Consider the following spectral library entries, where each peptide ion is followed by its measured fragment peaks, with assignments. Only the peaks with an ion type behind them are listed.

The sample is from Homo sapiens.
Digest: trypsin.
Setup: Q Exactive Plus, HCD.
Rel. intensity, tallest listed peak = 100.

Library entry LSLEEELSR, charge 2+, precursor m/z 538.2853
102.055 <22.8> [immonium E];
158.093 <6.6> [y1-NH3];
173.128 <100.0> [a2];
175.119 <35.0> [y1];
183.113 <13.0> [b2-H2O];
201.123 <66.0> [b2];
215.139 <36.7> [internal LE-CO];
225.122 <9.4> [internal LE-H2O];
243.133 <15.6> [internal LE];
262.151 <6.1> [y2];
296.196 <15.0> [b3-H2O];
375.234 <20.1> [y3];
504.277 <29.3> [y4];
615.306 <8.5> [y5-H2O];
633.319 <67.8> [y5];
744.344 <24.1> [y6-H2O];
762.362 <76.0> [y6];
875.445 <66.9> [y7];
944.465 <10.8> [y8-H2O];
962.475 <69.8> [y8]
Probability correct: 99%

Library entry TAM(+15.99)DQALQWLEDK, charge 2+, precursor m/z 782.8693
101.071 <20.2> [immonium Q];
102.055 <7.2> [immonium E];
129.102 <37.9> [y1-H2O];
130.086 <23.2> [y1-NH3];
145.097 <54.1> [a2];
147.112 <42.3> [y1];
155.081 <9.1> [b2-H2O];
159.091 <7.3> [immonium W];
173.092 <39.5> [b2];
216.097 <5.9> [internal DQ-CO];
219.080 <8.0> [internal AM(+15.99)];
242.150 <9.4> [internal LQ];
243.133 <7.5> [internal LE];
244.092 <8.9> [internal DQ];
244.129 <7.7> [y2-H2O];
256.129 <13.2> [b3-CH4SO];
262.139 <80.4> [y2];
263.068 <43.7> [internal M(+15.99)D];
272.176 <5.9> [internal WL-CO];
300.170 <8.8> [internal WL];
302.116 <9.7> [b3-H2O];
313.186 <11.2> [internal QAL];
315.128 <15.0> [internal DQA];
320.126 <20.0> [b3];
334.106 <10.7> [internal AM(+15.99)D];
373.171 <58.1> [y3-H2O];
391.127 <32.7> [internal M(+15.99)DQ];
391.182 <55.2> [y3];
417.141 <8.1> [b4-H2O];
429.212 <7.1> [internal WLE];
435.155 <14.6> [b4];
462.165 <15.8> [internal AM(+15.99)DQ];
504.266 <75.9> [y4];
544.236 <7.5> [internal WLED];
545.201 <9.5> [b5-H2O];
563.212 <9.1> [b5];
570.252 <9.4> [b6-CH4SO];
616.241 <16.5> [b6-H2O];
617.226 <7.3> [b6-NH3];
634.248 <11.3> [b6];
690.345 <100.0> [y5];
729.328 <6.7> [b7-H2O];
747.329 <8.8> [b7];
750.868 <5.7> [precursor-CH4SO++];
800.394 <15.4> [y6-H2O];
801.378 <29.5> [y6-NH3];
818.404 <52.1> [y6];
931.488 <74.0> [y7];
1002.525 <81.4> [y8];
1113.561 <27.1> [y9-NH3];
1130.586 <23.2> [y9];
1245.610 <61.5> [y10]
Probability correct: 99%

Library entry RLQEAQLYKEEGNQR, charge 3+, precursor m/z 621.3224
101.071 <23.4> [immonium Q];
102.055 <19.8> [immonium E];
112.087 <12.4> [immonium R-NH3];
129.112 <6.7> [a1];
136.076 <100.0> [immonium Y];
157.109 <6.0> [y1-H2O];
158.093 <13.2> [y1-NH3];
175.119 <90.0> [y1];
299.670 <9.3> [b5++];
303.178 <7.0> [y2];
430.715 <17.7> [y7++];
474.243 <31.1> [y4];
512.244 <7.2> [y8++];
527.293 <23.8> [b4];
557.308 <16.7> [b9-NH3++];
598.331 <22.0> [b5];
603.284 <55.9> [y5];
615.648 <7.1> [precursor-NH3+++];
630.341 <13.0> [b10++];
698.393 <8.3> [a6];
709.368 <6.3> [b6-NH3];
714.316 <12.1> [y6-H2O];
726.388 <79.8> [b6];
732.324 <89.1> [y6];
811.473 <28.6> [a7];
839.471 <51.5> [b7];
860.421 <51.1> [y7];
974.542 <18.3> [a8];
985.513 <9.6> [b8-NH3];
1002.537 <27.2> [b8];
1023.482 <28.0> [y8];
1136.575 <7.1> [y9]
Probability correct: 99%

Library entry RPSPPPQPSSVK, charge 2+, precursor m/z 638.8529
112.087 <11.8> [immonium R-NH3];
129.102 <56.5> [y1-H2O];
130.086 <39.1> [y1-NH3];
147.112 <49.3> [y1];
246.181 <17.5> [y2];
254.113 <25.6> [internal PSS-H2O];
254.162 <17.1> [b2];
272.123 <11.2> [internal PSS];
333.213 <11.3> [y3];
341.190 <11.0> [b3];
507.260 <8.5> [b10-H2O++];
507.758 <13.6> [b10-NH3++];
517.299 <51.4> [y5];
627.353 <14.4> [y6-H2O];
629.840 <12.5> [precursor-H2O++];
630.343 <37.7> [precursor-NH3++];
732.417 <17.9> [a7];
760.410 <100.0> [b7];
936.521 <15.4> [y9];
1013.517 <13.8> [b10-H2O];
1031.526 <15.2> [b10];
1102.595 <20.9> [y11-H2O];
1120.612 <12.2> [y11];
1130.588 <15.6> [b11]
Probability correct: 99%

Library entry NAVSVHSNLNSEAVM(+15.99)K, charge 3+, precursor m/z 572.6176
102.055 <14.4> [immonium E];
110.071 <83.0> [immonium H];
129.102 <92.9> [y1-H2O];
130.086 <26.8> [y1-NH3];
147.113 <48.0> [y1];
158.092 <100.0> [a2];
186.087 <50.6> [b2];
230.150 <20.1> [y2-CH4SO];
240.134 <13.8> [internal AVS-H2O];
258.144 <15.1> [internal AVS];
268.129 <8.3> [b3-NH3];
285.160 <13.8> [b3];
294.147 <39.9> [y2];
306.155 <8.2> [internal SVH-H2O];
324.166 <14.1> [internal SVH];
329.219 <7.3> [y3-CH4SO];
393.218 <12.9> [y3];
400.255 <11.2> [y4-CH4SO];
423.238 <7.1> [internal VSVH];
464.254 <19.0> [y4];
591.298 <18.0> [y11-CH4SO++];
593.304 <11.3> [y5];
614.788 <8.0> [y11-NH3++];
623.300 <24.5> [y11++];
680.329 <20.6> [y6];
684.349 <9.3> [y13-CH4SO++];
707.345 <6.9> [y13-H2O++];
707.838 <8.0> [y13-NH3++];
716.347 <16.9> [y13++];
730.372 <11.5> [y7-CH4SO];
733.884 <12.5> [y14-CH4SO++];
765.882 <13.4> [y14++];
791.377 <15.1> [b8-H2O];
792.370 <10.8> [b8-NH3];
794.370 <14.7> [y7];
907.463 <7.9> [y8];
1044.530 <14.1> [y10-CH4SO];
1108.526 <13.0> [y10]
Probability correct: 99%

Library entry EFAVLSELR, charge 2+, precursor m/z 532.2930
102.056 <10.8> [a1];
120.081 <39.9> [immonium F];
143.118 <16.8> [internal AV-CO];
171.113 <11.9> [internal AV];
175.118 <16.1> [y1];
249.123 <40.3> [a2];
277.118 <16.7> [b2];
288.203 <34.8> [y2];
330.142 <10.5> [b3-H2O];
348.157 <19.0> [b3];
504.275 <60.3> [y4];
617.360 <100.0> [y5];
716.425 <34.6> [y6];
787.468 <66.5> [y7]
Probability correct: 99%